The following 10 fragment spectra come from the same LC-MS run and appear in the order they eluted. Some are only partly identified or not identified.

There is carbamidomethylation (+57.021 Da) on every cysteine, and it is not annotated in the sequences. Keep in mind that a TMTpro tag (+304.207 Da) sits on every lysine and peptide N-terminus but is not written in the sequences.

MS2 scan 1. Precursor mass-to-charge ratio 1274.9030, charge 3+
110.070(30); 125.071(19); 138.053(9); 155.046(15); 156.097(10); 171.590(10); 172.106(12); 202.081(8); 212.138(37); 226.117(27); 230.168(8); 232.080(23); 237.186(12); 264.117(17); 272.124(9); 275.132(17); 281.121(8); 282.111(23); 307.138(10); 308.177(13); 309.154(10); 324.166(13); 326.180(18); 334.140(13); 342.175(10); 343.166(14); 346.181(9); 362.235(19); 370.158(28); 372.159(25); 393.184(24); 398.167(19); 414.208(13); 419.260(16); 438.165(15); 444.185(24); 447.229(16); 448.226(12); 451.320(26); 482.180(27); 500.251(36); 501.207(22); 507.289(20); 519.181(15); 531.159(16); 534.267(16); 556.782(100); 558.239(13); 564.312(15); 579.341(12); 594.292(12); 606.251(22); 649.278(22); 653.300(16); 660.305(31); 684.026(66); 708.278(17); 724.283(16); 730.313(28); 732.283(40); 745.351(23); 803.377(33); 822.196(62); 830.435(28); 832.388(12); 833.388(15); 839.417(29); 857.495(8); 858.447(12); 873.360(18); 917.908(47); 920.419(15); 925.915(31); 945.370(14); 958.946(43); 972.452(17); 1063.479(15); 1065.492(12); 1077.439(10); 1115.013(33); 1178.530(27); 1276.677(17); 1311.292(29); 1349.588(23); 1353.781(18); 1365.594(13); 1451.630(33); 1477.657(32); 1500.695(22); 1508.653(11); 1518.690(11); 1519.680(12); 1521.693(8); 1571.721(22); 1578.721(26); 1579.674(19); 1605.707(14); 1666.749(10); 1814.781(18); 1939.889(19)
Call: GGSTSYGTGSETESPRNPSSAGSWN(deam)SGSSGPGSTGNR
Match probability: 80%
Labelled peaks: 346.181 y3+, 447.229 y4+, 534.267 y5+, 745.351 y8+, 832.388 y9+, 1063.479 y12+, 1451.630 y15+, 1508.653 y16+, 1579.674 y17+, 925.915 y20++, 362.235 b1+, 419.260 b2+, 1518.690 b13+, 1605.707 b14+, 839.417 b6-H2O+, 1500.695 b13-H2O+

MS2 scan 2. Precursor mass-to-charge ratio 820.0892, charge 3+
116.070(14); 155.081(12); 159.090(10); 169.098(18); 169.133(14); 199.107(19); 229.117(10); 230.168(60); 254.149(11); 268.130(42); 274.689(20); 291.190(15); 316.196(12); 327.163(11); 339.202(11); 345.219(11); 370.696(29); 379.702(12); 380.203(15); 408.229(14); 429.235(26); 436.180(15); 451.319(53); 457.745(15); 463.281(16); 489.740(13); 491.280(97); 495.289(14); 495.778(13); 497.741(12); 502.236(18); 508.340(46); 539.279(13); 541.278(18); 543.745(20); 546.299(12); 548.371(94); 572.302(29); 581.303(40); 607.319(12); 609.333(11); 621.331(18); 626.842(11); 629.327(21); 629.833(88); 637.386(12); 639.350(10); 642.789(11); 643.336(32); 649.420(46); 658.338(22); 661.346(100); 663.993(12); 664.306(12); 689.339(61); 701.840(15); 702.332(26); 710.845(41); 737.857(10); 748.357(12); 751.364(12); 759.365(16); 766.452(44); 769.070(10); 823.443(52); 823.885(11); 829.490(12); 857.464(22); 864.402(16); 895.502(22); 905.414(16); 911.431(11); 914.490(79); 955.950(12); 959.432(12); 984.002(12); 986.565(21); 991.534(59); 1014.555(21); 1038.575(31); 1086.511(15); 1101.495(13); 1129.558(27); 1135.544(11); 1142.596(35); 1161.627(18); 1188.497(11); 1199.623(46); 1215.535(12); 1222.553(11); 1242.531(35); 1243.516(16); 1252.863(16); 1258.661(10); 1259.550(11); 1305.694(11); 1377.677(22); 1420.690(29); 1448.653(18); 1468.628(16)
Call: RN(deam)REEEWDPEYTPK
Match probability: 85%
Modified residues: deamidation on N2 | Molecular formula: C96[13C]14H166N24[15N]4O35 | Mass error: +1.5 ppm | Bond coverage: 6 of 13 | Stretches of unproven order: R1-D8
Labelled peaks: 451.319 y1+, 548.371 y2+, 274.689 y2++, 649.420 y3+, 1038.575 y6+, 1420.690 b8+, 710.845 b8++, 759.365 b9++, 823.885 b10++, 905.414 b11++, 955.950 b12++, 661.346 y8-H2O++, 701.840 b8-H2O++, 702.332 b8-NH3++, 159.090 imm(W)

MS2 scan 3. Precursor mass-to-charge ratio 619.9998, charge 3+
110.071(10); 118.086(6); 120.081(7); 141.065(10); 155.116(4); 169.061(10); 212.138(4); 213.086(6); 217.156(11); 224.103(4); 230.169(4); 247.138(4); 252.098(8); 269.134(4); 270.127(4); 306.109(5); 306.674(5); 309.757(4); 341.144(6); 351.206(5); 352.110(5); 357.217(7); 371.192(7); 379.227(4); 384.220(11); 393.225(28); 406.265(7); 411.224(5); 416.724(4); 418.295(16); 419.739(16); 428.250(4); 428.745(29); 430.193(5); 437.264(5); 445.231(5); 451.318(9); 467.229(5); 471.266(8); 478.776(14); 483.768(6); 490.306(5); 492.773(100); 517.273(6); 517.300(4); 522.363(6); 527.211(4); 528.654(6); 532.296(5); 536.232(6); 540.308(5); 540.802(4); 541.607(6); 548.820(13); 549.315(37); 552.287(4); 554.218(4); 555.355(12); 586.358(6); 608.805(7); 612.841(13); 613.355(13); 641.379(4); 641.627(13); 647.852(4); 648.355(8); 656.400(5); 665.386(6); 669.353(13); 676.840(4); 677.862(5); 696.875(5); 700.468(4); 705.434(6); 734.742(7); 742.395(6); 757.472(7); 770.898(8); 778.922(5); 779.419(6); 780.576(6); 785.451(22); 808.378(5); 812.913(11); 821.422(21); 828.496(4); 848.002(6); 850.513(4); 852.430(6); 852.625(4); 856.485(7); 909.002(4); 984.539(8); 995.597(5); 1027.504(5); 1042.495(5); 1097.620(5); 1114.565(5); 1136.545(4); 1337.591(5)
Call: LHTEAQIQEEGTVV
Match probability: 99%
Modified residues: only the fixed ones | Molecular formula: C74[13C]7H133N19[15N]2O28 | Mass error: -1.5 ppm | Bond coverage: 13 of 13 | Stretches of unproven order: none
Labelled peaks: 118.086 y1+, 217.156 y2+, 418.295 b1+, 555.355 b2+, 656.400 b3+, 785.451 b4+, 393.225 b4++, 856.485 b5+, 428.745 b5++, 984.539 b6+, 492.773 b6++, 1097.620 b7+, 549.315 b7++, 613.355 b8++, 677.862 b9++, 742.395 b10++, 770.898 b11++, 821.422 b12++, 357.217 y4-H2O+, 384.220 b4-H2O++, 419.739 b5-H2O++, 483.768 b6-H2O++, 540.308 b7-H2O++, 540.802 b7-NH3++, 669.353 b9-NH3++, 812.913 b12-NH3++, 371.192 int. IQE, 430.193 int. TEAQ, 110.071 imm(H)

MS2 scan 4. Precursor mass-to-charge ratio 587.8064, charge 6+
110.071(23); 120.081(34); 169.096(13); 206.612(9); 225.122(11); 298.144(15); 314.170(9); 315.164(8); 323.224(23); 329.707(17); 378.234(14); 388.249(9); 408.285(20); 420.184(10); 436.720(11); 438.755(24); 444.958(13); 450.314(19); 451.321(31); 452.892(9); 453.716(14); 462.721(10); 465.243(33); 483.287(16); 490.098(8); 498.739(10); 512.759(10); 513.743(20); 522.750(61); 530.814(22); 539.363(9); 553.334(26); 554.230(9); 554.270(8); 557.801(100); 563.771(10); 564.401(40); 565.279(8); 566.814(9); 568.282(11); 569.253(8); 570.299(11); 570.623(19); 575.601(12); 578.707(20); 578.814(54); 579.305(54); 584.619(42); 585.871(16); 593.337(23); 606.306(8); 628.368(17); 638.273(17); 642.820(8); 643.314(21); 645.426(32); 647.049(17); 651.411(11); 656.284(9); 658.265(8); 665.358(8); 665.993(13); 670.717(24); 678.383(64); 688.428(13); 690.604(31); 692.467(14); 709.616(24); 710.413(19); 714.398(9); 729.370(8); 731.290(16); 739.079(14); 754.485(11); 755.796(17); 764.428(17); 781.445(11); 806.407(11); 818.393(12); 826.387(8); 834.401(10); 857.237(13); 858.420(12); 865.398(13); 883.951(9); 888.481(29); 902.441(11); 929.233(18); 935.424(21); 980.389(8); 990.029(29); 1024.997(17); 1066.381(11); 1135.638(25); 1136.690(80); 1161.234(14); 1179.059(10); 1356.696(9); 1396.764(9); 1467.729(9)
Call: SHVEDGDIAGAPASSPEAPPAEQDPVQLK isolated at M+1
Match probability: 85%
Modified residues: only the fixed ones | Molecular formula: C140[13C]14H244N36[15N]4O53 | Bond coverage: 10 of 28 | Stretches of unproven order: S1-V3, E4-D5, I8-G10, P12-S14, S15-V26
Labelled peaks: 451.321 y1+, 564.401 y2+, 692.467 y3+, 628.368 b3+, 436.720 b5++, 465.243 b6++, 522.750 b7++, 643.314 b10++, 1356.696 b11+, 806.407 b14++, 990.029 y16-H2O++, 513.743 b7-H2O++, 110.071 imm(H)

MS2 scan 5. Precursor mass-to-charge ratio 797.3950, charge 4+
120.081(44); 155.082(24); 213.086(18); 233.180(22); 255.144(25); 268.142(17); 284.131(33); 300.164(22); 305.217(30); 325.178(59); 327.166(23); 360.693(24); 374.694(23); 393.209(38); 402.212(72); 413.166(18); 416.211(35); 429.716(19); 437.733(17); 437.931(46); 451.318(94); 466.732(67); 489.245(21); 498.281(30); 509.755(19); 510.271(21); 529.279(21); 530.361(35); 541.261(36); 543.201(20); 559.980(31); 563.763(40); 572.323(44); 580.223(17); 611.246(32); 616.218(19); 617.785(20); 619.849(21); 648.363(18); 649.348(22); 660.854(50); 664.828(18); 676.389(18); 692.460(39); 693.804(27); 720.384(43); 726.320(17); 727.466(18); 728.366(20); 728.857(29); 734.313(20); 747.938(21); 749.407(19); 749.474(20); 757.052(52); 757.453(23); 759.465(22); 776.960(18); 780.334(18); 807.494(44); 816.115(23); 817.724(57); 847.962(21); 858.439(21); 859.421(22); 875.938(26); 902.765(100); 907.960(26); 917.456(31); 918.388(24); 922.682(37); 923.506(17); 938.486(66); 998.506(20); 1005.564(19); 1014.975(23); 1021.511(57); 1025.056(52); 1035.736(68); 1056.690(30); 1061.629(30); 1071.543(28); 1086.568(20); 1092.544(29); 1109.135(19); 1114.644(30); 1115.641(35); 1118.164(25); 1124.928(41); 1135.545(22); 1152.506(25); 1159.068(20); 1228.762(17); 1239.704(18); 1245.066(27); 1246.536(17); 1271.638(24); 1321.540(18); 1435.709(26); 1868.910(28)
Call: SQEATEAAPSCVGDMADTPRDAGLK isolated at M+1
Match probability: 85%
Modified residues: only the fixed ones | Molecular formula: C119[13C]14H219N33[15N]4O48S2 | Bond coverage: 7 of 24 | Stretches of unproven order: S1-E3, T5-A7, P9-R20, A22-L24
Labelled peaks: 451.318 y1+, 692.460 y4+, 807.494 y5+, 649.348 b3+, 720.384 b4+, 1021.511 b7+, 1092.544 b8+, 305.217 intact tag

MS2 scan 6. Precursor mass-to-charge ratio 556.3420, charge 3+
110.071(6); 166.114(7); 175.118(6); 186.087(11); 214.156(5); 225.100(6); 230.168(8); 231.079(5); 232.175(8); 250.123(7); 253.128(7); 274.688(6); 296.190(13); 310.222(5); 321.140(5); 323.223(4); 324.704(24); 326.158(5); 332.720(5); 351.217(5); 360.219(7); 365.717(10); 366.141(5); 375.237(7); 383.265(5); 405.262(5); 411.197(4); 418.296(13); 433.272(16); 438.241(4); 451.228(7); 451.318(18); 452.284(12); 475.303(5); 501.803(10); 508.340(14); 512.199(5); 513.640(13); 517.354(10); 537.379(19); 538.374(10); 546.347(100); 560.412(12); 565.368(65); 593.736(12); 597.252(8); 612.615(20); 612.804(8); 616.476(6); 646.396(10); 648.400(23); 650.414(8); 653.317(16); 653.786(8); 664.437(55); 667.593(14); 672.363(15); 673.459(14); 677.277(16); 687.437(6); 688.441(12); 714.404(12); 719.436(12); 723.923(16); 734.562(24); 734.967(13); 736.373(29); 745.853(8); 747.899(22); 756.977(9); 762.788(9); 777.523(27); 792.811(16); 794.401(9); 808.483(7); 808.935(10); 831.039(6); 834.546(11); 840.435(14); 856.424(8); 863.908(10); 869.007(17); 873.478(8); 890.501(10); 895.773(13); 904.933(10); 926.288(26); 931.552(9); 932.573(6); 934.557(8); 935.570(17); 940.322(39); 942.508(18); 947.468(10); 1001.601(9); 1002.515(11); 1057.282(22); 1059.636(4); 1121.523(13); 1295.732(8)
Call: FLVIGNAGT(-h2o)GK
Match probability: 90%
Modified residues: dehydration on T9 | Molecular formula: C65[13C]14H129N15[15N]4O19 | Mass error: -1.3 ppm | Bond coverage: 10 of 10 | Stretches of unproven order: none
Labelled peaks: 451.318 y1+, 508.340 y2+, 296.190 y3++, 648.400 y4+, 324.704 y4++, 719.436 y5+, 360.219 y5++, 890.501 y7+, 452.284 b1+, 565.368 b2+, 664.437 b3+, 777.523 b4+, 834.546 b5+, 351.217 y5-H2O++, 873.478 y7-NH3+, 931.552 b6-NH3+, 1001.601 b7-H2O+, 537.379 a2+, 383.265 int. LVIG

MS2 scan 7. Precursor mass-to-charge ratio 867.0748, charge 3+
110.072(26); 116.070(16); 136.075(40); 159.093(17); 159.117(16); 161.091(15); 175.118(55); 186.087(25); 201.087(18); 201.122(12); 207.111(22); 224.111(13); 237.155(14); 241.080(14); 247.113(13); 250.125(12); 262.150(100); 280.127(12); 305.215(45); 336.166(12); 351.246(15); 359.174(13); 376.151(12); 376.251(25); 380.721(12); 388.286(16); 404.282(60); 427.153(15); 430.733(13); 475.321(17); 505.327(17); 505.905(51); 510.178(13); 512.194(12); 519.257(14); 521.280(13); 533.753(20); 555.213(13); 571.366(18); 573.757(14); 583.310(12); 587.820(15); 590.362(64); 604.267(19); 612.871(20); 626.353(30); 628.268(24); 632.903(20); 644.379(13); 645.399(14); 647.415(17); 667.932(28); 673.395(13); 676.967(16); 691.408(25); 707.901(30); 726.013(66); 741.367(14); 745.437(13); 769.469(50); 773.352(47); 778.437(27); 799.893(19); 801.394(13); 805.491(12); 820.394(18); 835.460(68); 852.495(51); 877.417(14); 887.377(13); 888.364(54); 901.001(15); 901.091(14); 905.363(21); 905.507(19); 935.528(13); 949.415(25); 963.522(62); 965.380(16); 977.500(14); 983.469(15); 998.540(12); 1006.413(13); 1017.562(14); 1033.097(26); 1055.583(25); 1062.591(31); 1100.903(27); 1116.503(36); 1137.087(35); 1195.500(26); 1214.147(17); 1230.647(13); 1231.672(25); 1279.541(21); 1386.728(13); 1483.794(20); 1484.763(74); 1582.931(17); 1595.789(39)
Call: VWTSGQVEEYDLDADDIN(-nh3)SR
Match probability: 70%
Labelled peaks: 175.118 y1+, 262.150 y2+, 773.352 y7+, 888.364 y8+, 1279.541 y11+, 404.282 b1+, 590.362 b2+, 691.408 b3+, 778.437 b4+, 835.460 b5+, 963.522 b6+, 1062.591 b7+, 673.395 b3-H2O+, 935.528 a6+, 136.075 imm(Y), 159.093 imm(W), 305.215 intact tag

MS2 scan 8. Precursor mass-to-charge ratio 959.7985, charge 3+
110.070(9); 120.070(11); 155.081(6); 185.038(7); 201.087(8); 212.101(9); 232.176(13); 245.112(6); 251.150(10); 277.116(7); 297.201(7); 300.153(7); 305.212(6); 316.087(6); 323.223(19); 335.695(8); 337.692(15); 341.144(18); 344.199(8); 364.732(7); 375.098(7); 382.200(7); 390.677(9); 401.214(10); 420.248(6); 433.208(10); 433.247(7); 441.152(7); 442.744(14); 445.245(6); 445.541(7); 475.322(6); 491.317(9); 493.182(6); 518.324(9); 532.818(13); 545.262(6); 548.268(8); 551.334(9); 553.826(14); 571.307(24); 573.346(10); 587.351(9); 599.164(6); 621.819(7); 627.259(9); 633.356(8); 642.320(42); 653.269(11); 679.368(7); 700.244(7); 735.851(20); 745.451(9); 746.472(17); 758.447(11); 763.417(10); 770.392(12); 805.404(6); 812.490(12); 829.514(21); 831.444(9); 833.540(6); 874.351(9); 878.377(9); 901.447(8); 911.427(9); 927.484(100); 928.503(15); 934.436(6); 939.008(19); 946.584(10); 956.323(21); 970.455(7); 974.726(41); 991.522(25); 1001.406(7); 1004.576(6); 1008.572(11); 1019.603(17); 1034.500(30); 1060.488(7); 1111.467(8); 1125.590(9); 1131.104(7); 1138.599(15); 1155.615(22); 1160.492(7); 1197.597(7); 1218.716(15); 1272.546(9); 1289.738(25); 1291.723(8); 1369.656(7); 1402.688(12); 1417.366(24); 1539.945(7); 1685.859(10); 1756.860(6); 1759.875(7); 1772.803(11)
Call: GLEPGVFTLAEEDDEAEGAPGSPER isolated at M+1
Match probability: 85%
Modified residues: only the fixed ones | Molecular formula: C117[13C]7H191N29[15N]2O47 | Bond coverage: 10 of 24 | Stretches of unproven order: G1-L2, E3-G5, V6-F7, T8-L9, E11-E15, A16-E17, G18-A19, G21-S22, P23-R25
Labelled peaks: 401.214 y3+, 545.262 y5+, 642.320 y6+, 770.392 y8+, 970.455 y10+, 475.322 b2+, 758.447 b5+, 1004.576 b7+, 1218.716 b9+, 1289.738 b10+, 1759.875 b14-H2O+, 305.212 intact tag

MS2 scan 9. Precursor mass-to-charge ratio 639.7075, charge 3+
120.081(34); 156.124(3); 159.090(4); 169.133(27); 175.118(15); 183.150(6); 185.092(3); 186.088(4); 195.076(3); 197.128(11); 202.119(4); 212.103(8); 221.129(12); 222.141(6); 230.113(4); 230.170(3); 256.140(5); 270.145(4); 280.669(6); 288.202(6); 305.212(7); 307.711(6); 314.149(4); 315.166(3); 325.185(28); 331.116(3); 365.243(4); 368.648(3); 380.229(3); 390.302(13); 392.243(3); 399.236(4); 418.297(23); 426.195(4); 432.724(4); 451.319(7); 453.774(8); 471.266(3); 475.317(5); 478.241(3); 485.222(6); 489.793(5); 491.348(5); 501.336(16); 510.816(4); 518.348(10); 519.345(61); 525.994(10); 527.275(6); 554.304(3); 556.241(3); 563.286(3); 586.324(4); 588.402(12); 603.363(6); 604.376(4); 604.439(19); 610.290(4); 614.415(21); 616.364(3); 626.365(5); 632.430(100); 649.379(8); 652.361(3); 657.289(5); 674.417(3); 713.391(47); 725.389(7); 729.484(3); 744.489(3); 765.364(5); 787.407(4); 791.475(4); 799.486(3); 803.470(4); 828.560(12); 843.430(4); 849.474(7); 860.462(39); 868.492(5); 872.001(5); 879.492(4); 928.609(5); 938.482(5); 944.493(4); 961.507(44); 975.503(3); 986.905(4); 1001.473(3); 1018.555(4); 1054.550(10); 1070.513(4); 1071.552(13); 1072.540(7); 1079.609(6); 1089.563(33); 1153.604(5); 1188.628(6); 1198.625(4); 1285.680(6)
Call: ITIPVQTFSN(-nh3)LQIR
Match probability: 55%
Not ruled out: ITIPVQTFSNLQ(-nh3)IR [20%]
Labelled peaks, taking the likeliest candidate: 175.118 y1+, 288.202 y2+, 626.365 y5+, 713.391 y6+, 860.462 y7+, 961.507 y8+, 1089.563 y9+, 1188.628 y10+, 1285.680 y11+, 418.297 b1+, 519.345 b2+, 632.430 b3+, 729.484 b4+, 828.560 b5+, 399.236 y3-NH3+, 843.430 y7-NH3+, 944.493 y8-NH3+, 1071.552 y9-H2O+, 1072.540 y9-NH3+, 501.336 b2-H2O+, 614.415 b3-H2O+, 390.302 a1+, 491.348 a2+, 604.439 a3+, 169.133 int. PV-CO, 197.128 int. PV, 202.119 int. QT-CO, 212.103 int. QT-H2O, 230.113 int. QT, 325.185 int. PVQ, 426.195 int. SN(-nh3)LQ, 120.081 imm(F), 305.212 intact tag

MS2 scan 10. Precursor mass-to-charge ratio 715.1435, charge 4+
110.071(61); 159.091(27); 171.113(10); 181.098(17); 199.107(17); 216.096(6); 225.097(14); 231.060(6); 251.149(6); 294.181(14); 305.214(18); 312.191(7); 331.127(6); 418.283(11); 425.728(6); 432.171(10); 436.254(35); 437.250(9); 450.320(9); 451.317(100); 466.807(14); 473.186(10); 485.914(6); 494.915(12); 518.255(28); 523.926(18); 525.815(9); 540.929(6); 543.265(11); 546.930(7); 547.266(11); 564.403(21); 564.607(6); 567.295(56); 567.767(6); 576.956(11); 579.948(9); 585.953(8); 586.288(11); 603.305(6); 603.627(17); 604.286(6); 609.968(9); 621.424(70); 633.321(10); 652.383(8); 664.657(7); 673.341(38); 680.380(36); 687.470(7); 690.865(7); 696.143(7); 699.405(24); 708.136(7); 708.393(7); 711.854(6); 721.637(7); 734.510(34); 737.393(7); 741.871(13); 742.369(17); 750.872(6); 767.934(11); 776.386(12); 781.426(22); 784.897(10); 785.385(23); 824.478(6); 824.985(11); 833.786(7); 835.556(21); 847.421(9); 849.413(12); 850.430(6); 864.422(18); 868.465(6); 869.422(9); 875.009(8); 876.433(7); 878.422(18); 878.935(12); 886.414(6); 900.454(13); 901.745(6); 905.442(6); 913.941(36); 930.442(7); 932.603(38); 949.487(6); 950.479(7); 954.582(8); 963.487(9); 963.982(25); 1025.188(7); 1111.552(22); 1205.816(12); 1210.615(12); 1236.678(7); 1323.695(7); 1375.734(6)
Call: not identified

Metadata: This one is from Homo sapiens. The peptides result from digestion with trypsin. The peptide ions were fragmented by HCD; the mass spectrometer was Orbitrap Astral.